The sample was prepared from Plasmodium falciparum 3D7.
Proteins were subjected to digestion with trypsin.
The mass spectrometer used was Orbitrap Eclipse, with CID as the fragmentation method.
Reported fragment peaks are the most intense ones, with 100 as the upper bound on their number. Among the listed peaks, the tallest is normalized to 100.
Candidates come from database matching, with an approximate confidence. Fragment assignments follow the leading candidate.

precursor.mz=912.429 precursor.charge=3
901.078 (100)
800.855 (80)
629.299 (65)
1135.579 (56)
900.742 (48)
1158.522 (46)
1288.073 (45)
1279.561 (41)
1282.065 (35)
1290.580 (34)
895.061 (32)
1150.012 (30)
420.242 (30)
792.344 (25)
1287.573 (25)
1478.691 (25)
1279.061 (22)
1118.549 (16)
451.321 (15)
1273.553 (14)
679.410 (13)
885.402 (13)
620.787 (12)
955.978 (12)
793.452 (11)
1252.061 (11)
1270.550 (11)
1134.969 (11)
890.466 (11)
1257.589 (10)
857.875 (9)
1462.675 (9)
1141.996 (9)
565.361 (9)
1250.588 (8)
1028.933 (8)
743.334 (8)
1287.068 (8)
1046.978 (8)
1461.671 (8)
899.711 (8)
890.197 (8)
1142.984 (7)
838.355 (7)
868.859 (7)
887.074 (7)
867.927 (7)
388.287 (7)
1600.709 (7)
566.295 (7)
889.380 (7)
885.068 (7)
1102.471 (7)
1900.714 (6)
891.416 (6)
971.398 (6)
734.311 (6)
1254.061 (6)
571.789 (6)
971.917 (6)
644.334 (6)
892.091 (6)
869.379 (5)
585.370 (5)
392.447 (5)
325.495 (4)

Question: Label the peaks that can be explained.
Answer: 451.32 y1 +K[TMTpro], 565.36 y2 +N, 679.41 y3 +N, 793.45 y4 +N, 1135.58 y7 +NNN, 1250.59 y8 +D, 1478.69 y10 +NN, 1158.52 y17++, 420.24 b1 +[TMTpro]-D, 644.33 b3 +SH, 571.79 b7++, 1257.59 b8 +D, 629.30 b8++, 743.33 b10++ +NN, 1600.71 b11 +D, 800.86 b11++, 857.88 b12++ +N, 971.92 b14++ +NN, 1028.93 b15++ +N, 1142.98 b17++ +NN, 890.47 y5-NH3, 1118.55 y7-NH3, 1461.67 y10-NH3, 1150.01 y17-NH3++, 620.79 b8-NH3++, 792.34 b11-NH3++, 1462.68 y10-NH3 isotope

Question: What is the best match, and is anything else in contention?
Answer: {"[TMTpro]-DSHNRNNDNNDNNNNNNK[TMTpro]": "very strong, 99%"}

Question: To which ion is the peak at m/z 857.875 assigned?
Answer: That's b12++ at m/z 857.875, in other words the first 12 residues (DSHNRNNDNNDN), charge 2+.

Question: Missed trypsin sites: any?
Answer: The peptide has 1, after R5.

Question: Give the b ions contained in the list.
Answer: b1, b3, b7, b8, b10, b11, b12, b14, b15 and b17.

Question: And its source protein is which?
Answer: WD repeat-containing protein, putative (PF3D7_1228800, Q8I5D0), residues 873 to 890.